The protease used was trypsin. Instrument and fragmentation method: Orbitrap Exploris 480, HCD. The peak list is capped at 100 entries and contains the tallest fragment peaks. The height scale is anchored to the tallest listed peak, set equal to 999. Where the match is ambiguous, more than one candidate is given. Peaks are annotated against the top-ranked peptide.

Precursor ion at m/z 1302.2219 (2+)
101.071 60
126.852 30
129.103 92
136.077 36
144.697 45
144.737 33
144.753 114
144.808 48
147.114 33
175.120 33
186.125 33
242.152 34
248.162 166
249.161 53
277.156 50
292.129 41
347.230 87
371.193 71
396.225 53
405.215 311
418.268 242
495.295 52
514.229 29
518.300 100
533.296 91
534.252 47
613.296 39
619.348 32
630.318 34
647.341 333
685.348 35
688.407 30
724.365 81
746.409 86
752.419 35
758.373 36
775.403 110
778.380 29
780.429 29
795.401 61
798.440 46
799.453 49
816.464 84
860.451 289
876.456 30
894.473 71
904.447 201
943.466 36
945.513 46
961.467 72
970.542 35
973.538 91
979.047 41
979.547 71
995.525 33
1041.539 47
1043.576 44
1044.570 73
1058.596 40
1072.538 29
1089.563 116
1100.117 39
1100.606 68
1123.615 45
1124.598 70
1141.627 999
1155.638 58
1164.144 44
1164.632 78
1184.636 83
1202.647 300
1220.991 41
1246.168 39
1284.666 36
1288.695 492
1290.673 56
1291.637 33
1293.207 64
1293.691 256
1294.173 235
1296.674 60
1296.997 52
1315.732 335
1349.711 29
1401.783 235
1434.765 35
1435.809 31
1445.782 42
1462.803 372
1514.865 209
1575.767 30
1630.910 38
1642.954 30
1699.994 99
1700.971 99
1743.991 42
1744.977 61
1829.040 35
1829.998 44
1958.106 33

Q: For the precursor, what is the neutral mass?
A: (m/z − 1.00728) × 2 = 2602.429 Da.

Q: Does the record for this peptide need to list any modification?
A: Modifications to report: none.

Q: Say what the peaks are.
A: 1141.627 (y11), 1288.695 (y12), 1462.803 (b12), 1315.732 (b11), 647.341 (b5), 405.215 (b3), 1202.647 (b10), 860.451 (y8), 1293.691 (precursor-NH3 2+), 418.268 (y4), 1401.783 (y13), 1514.865 (y14), 904.447 (b7), 248.162 (y2), 1089.563 (b9), 775.403 (b6), 518.300 (b4), 1699.994 (y16), 129.103 (y1-H2O), 533.296 (y5), 973.538 (y9), 347.230 (y3), 746.409 (y7), 1184.636 (b10-H2O), 1044.570 (y10), 961.467 (b8), 371.193 (internal QLE), 979.547 (b17 2+ 13C), 1124.598 (y11-NH3), 1293.207 (precursor-H2O 2+), 101.071 (imm. Q), 249.161 (a2), 396.225 (internal PAIN), 495.295 (internal PAINV), 277.156 (b2), 1123.615 (y11-H2O), 1164.144 (y21 2+), 1043.576 (y19 2+), 1743.991 (b15), 1445.782 (b12-NH3), 292.129 (internal YQ), 979.047 (b17 2+), 1100.117 (y20 2+), 758.373 (b6-NH3), 136.077 (imm. Y), 1829.040 (y17), 970.542 (b17-NH3 2+), 630.318 (b5-NH3), 242.152 (internal QL), 147.114 (y1), 186.125 (internal GK), 619.348 (a5), 876.456 (a7), 1642.954 (y15), 780.429 (b13 2+), 1072.538 (b9-NH3)

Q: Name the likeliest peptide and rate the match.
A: LYQLEQEGKLLFPAINVNDAVTK 99%

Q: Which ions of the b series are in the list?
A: b2, b3, b4, b5, b6, b7, b8, b9, b10, b11, b12, b13, b15 and b17.

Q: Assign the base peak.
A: It is y11 at m/z 1141.627: the last 11 residues (PAINVNDAVTK), charge 1+.

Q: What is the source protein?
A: Adenosylhomocysteinase (ahcY, Q72EH1, Nitratidesulfovibrio vulgaris), residues 211 to 233.

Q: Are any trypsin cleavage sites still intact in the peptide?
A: 1 found, after K9.